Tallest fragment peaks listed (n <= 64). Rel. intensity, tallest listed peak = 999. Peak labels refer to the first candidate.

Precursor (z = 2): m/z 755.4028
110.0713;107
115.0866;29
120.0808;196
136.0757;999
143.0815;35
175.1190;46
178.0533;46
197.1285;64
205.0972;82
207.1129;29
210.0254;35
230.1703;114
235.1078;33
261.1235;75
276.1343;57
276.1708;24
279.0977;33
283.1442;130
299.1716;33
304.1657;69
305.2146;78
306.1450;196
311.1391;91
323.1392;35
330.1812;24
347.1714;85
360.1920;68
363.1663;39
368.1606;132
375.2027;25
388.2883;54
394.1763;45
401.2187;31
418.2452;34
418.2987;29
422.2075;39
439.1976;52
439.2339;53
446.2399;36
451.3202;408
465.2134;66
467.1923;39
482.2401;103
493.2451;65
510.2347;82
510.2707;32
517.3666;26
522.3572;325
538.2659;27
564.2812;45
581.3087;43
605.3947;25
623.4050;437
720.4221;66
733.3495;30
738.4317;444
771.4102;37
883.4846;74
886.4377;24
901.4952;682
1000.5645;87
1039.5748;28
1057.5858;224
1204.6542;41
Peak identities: [(451.3202, "y1 +K(tmtpro)"), (522.3572, "y2 +A"), (623.4050, "y3 +T"), (738.4317, "y4 +D"), (901.4952, "y5 +Y"), (1000.5645, "y6 +V"), (1057.5858, "y7 +G"), (1204.6542, "y8 +F"), (143.0815, "b2 +AA"), (306.1450, "b3 +Y"), (510.2347, "b5 +FG"), (605.3947, "y3-H2O"), (720.4221, "y4-H2O"), (883.4846, "y5-H2O"), (1039.5748, "y7-H2O"), (115.0866, "a2"), (482.2401, "a5"), (205.0972, "internal FG"), (207.1129, "internal AY-CO"), (235.1078, "internal AY"), (279.0977, "internal YD"), (283.1442, "internal YF-CO"), (304.1657, "internal FGV"), (311.1391, "internal YF"), (368.1606, "internal YFG"), (439.1976, "internal AYFG"), (120.0808, "imm. F"), (136.0757, "imm. Y"), (305.2146, "cleaved tag")]
Proposed sequence: AAYFGVYDTAK(tmtpro)
Match confidence: firm, 99%
Modifications: a TMTpro tag on K11
Molecular formula: C65[13C]7H105N13[15N]2O20
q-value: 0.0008
From protein: ADP/ATP translocase 1 (Slc25a4, P48962)
Precursor neutral mass: 1508.791 Da
Residues the ladder does not order: none

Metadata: Organisms in this study: Acyrthosiphon pisum and Mus musculus. The sample: material: tissue membrane protein fraction (pooled TMT mix of six tissues); tmt channels: kidney, heart, brain, liver, brown adipose tissue, white adipose tissue (2 replicates each), tissue mixture; extract: SDC-ACE enriched de-palmitoylated peptides; method: TMTpro labelling, high pH RP fractionation, Orbitrap Exploris 480, HCD; fraction: high pH fraction 04. Proteins were cut into peptides with trypsin. The method of fragmentation was HCD.